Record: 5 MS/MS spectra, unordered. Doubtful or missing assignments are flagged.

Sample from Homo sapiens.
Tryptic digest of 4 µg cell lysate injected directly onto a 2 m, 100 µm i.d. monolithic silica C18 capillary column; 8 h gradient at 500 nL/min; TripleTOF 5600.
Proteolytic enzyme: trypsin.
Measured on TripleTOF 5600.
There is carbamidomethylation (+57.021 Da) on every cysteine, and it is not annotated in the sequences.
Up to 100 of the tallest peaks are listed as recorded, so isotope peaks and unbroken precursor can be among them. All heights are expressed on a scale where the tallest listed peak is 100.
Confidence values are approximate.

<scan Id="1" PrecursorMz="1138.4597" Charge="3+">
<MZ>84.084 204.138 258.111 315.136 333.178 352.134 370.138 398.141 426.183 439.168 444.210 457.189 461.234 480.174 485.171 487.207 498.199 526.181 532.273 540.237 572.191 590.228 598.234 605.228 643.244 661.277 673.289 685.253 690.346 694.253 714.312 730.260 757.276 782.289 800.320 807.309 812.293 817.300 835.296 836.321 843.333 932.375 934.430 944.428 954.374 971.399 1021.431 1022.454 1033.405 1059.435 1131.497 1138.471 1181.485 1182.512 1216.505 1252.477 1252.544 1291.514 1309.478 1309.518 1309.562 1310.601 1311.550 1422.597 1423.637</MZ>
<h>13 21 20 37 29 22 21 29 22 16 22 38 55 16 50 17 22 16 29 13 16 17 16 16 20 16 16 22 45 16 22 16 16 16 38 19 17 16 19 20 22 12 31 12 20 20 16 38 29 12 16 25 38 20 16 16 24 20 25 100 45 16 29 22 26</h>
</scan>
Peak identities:
| m/z | ion |
|---|---|
| 204.138 | y(2) +GK |
| 333.178 | y(3) +E |
| 461.234 | y(4) +Q |
| 532.273 | y(5) +A |
| 690.346 | y(7) +GT |
| 934.430 | y(9) +DE |
| 1021.431 | y(10) +S |
| 1181.485 | y(11) +C |
| 1309.518 | y(13) +GA |
| 1422.597 | y(14) +I |
| 835.296 | b(10) |
| 932.375 | b(11) +P |
| 1033.405 | b(12) +T |
| 1291.514 | b(14) +EE |
| 444.210 | y(4)-NH3 |
| 485.171 | b(6)-H2O |
| 572.191 | b(7)-H2O |
| 643.244 | b(8)-H2O |
| 730.260 | b(9)-H2O |
| 817.300 | b(10)-H2O |
| 807.309 | a(10) |
| 1138.471 | parent^3 |
Candidate: EGGGDSSASSPTEEEQEQGEIGACSDEGTAQEGK
Reliability: 0.90
Mods: only the fixed ones
Theoretical neutral mass: 3412.3605 Da
Precursor mass error: -0.9 ppm
Share of listed intensity explained: 42%
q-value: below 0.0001
Protein's organism: Homo sapiens

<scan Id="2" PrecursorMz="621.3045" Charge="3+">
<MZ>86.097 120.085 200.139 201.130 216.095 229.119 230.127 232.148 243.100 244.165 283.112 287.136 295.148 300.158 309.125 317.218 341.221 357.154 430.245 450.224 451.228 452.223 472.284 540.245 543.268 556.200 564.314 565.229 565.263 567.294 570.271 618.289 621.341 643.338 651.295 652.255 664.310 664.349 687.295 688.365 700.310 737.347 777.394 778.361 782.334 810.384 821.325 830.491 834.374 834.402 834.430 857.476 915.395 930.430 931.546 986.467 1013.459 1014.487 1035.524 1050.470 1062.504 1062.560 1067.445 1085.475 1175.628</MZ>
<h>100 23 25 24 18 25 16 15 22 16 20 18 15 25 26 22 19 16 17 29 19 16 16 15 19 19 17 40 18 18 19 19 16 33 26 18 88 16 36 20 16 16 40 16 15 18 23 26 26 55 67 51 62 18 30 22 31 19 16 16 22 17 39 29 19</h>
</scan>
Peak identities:
| m/z | ion |
|---|---|
| 450.224 | y(4) |
| 664.310 | y(6) +VD |
| 777.394 | y(7) +L |
| 834.430 | y(8) +G |
| 1175.628 | y(11) +LDL |
| 688.365 | y(13)^2 +SI |
| 687.295 | b(7) |
| 915.395 | b(9) +LD |
| 556.200 | b(6)-H2O |
| 216.095 | a(2) |
| 86.097 | imm. L/I |
Candidate: ENGADSILDLGLVDSSEK
Reliability: 0.90
Mods: none
Theoretical neutral mass: 1860.8953 Da
Precursor mass error: -1.9 ppm
Share of listed intensity explained: 30%
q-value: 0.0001
Protein's organism: Homo sapiens

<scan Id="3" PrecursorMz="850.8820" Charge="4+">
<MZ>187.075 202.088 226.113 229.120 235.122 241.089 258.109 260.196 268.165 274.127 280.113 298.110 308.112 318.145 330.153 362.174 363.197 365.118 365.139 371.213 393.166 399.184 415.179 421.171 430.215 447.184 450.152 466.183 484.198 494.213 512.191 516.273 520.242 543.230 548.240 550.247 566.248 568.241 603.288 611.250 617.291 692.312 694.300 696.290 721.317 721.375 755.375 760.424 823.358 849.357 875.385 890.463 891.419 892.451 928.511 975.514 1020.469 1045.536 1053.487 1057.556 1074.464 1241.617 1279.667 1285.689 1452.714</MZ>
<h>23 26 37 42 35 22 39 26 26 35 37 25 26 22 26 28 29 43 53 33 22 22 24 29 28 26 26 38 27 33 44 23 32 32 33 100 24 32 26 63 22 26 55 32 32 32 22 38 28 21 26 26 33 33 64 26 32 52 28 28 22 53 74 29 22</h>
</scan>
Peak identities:
| m/z | ion |
|---|---|
| 260.196 | y(2) +LK |
| 760.424 | y(7) |
| 1045.536 | y(10) +AVD |
| 1279.667 | y(12) +PH |
| 308.112 | b(2) +CF |
| 512.191 | b(4) +GF |
| 875.385 | b(7) +VTY |
| 694.300 | b(6)-H2O |
| 280.113 | a(2) |
Candidate: CFGFVTYSNVEEADAAMAASPHAVDGNTVELK
Reliability: 0.60

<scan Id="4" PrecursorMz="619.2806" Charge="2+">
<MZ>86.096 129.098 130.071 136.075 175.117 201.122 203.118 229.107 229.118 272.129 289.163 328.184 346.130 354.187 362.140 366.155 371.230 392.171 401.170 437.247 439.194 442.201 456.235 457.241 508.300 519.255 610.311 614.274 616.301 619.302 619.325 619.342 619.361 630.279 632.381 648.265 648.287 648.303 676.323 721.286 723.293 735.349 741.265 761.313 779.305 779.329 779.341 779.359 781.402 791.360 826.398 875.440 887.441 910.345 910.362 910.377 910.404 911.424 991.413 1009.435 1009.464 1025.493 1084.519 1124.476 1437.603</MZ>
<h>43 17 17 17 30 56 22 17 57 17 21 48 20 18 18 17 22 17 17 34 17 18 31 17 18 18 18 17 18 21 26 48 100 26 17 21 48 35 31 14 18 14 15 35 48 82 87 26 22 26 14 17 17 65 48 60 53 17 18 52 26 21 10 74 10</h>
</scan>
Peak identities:
| m/z | ion |
|---|---|
| 175.117 | y(1) +R |
| 289.163 | y(2) +N |
| 519.255 | y(4) +TE |
| 648.287 | y(5) +E |
| 779.341 | y(6) +M |
| 910.377 | y(7) +M |
| 1009.435 | y(8) +V |
| 1124.476 | y(9) +D |
| 229.118 | b(2) +LD |
| 328.184 | b(3) +V |
| 630.279 | y(5)-H2O |
| 761.313 | y(6)-H2O |
| 201.122 | a(2) |
| 362.140 | MET internal |
| 86.096 | imm. L/I |
Candidate: LDVMMETENR
Reliability: 0.99
Mods: none
Theoretical neutral mass: 1236.5479 Da
Precursor mass error: -1.0 ppm
Share of listed intensity explained: 34%
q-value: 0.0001
Protein's organism: Homo sapiens

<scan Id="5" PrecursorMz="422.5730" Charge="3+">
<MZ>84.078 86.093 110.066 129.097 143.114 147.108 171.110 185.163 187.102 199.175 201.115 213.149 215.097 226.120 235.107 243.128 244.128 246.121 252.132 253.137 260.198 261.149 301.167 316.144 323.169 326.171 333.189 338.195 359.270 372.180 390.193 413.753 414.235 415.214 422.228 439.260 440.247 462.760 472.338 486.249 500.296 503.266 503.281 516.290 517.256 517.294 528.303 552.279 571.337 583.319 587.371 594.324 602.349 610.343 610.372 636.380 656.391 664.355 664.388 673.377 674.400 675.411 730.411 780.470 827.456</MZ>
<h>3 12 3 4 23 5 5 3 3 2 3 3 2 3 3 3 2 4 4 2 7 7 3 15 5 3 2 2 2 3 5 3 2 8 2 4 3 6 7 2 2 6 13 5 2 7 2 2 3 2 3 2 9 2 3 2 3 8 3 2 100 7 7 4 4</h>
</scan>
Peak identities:
| m/z | ion |
|---|---|
| 390.193 | y(3) +ENK |
| 503.281 | y(4) +L |
| 602.349 | y(5) +V |
| 673.377 | y(6) +A |
| 730.411 | y(7) +G |
| 827.456 | y(8) +P |
| 414.235 | y(8)^2 |
| 462.760 | y(9)^2 +P |
| 439.260 | b(4) |
| 664.355 | b(7) +PGA |
| 244.128 | y(2)-NH3 |
| 372.180 | y(3)-H2O |
| 486.249 | y(4)-NH3 |
Candidate: IDIPPGAVLENK
Reliability: 0.99
Mods: none
Theoretical neutral mass: 1264.7027 Da
Precursor mass error: -4.4 ppm
Share of listed intensity explained: 18%
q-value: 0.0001
Protein's organism: Homo sapiens